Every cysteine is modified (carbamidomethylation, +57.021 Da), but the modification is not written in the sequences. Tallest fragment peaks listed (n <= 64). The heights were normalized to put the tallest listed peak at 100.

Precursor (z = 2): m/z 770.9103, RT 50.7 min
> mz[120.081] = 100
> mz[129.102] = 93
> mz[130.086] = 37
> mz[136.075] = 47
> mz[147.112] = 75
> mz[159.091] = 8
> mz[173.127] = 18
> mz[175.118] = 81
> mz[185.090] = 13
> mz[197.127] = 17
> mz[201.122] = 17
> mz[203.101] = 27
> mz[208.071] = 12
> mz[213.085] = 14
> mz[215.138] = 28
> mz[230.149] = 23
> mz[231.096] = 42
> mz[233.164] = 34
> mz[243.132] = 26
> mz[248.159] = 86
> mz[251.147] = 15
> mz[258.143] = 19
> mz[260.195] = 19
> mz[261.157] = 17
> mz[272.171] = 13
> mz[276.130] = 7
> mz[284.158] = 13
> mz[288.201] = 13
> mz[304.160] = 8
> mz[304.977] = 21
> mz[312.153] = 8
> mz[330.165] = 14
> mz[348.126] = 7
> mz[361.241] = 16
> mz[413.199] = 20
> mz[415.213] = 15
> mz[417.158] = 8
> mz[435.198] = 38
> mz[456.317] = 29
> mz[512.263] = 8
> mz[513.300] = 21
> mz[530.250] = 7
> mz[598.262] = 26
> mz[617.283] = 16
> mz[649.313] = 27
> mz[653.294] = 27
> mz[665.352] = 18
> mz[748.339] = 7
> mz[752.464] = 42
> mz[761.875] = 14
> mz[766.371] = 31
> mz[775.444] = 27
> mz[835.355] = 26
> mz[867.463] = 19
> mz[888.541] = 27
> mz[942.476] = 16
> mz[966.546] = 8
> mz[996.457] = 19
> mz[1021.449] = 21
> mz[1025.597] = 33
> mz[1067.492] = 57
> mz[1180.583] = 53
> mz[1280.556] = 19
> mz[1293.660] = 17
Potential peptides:
1. TEEGVHITEALITK (0.99)
Modifications: none; Calculated monoisotopic mass: 1539.8144 Da; Precursor error: -5.4 ppm; Matched intensity: 46%
Ions assigned: y1-H2O+ at 129.102, y1-NH3+ at 130.086, y1+ at 147.112, a2+ at 203.101, b2-H2O+ at 213.085, y2-H2O+ at 230.149, b2+ at 231.096, y2+ at 248.159, y3+ at 361.241, internal ITEA at 415.213, b4+ at 417.158, y4-H2O+ at 456.317, y9++ at 513.300, b6+ at 653.294, b7+ at 766.371, y7+ at 775.444, y8+ at 888.541, b9+ at 996.457, y9+ at 1025.597, b10+ at 1067.492, b11+ at 1180.583, b12+ at 1293.660

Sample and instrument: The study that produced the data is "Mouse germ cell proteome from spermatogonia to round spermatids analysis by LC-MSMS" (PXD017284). The sample was prepared from Mus musculus. Experimental condition: material: male germ cells; fraction: fraction 1. Protein digestion was performed with trypsin. Precursors were fragmented using HCD; instrument: Q Exactive HF.